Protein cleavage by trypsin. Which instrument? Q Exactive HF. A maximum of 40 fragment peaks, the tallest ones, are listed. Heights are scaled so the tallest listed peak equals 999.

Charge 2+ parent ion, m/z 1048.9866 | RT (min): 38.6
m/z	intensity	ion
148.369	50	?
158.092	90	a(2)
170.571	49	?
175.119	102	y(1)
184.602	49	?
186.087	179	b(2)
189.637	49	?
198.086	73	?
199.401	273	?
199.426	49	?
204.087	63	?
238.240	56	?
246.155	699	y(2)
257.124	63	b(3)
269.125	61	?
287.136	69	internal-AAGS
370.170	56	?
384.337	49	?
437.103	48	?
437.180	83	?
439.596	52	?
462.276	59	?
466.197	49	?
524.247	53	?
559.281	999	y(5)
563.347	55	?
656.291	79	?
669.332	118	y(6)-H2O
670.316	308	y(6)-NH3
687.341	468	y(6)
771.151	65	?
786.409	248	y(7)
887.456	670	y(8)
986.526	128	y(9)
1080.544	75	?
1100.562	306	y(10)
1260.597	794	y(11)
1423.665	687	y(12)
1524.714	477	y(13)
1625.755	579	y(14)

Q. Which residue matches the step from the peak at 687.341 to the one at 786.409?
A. gap=99.068; residue=valine (V); residue mass=99.068

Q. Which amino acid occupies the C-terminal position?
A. Arginine, i.e. R.

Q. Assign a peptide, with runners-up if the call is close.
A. NAAGSATTYC(+57.02)NVTVQPTDAR (confidence 0.99)